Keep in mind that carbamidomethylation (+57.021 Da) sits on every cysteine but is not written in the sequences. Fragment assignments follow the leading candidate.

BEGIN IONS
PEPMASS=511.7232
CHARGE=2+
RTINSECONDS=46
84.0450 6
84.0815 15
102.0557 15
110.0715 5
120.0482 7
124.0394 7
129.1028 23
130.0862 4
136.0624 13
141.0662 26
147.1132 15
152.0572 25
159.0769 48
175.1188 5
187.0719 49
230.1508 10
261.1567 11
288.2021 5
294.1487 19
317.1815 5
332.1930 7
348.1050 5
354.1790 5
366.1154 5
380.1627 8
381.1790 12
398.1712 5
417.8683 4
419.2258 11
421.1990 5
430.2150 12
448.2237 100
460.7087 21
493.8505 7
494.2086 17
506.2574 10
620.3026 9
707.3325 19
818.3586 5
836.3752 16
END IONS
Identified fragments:
y1 +K: 147.1132
y2 +N: 261.1567
y3 +A: 332.1930
y4 +S: 419.2258
y5 +S: 506.2574
y6 +N: 620.3026
y7 +S: 707.3325
y8 +E: 836.3752
b2 +GE: 187.0719
y1-H2O: 129.1028
y1-NH3: 130.0862
y8-H2O: 818.3586
a2: 159.0769
immonium E-H2O: 84.0450
immonium K-NH3: 84.0815
immonium E: 102.0557
Shortlist:
1. GEESNSSANK: confident
PTMs: none
Elemental formula: C38H63N13O20
Precursor error: +0.6 ppm
Bond coverage: 8 of 9
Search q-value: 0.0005

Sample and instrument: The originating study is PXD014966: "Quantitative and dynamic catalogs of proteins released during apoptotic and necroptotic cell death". Source organism: Homo sapiens. The sample: time: 3 h; method: label-free. Proteolysis was carried out with trypsin. Which fragmentation method? HCD.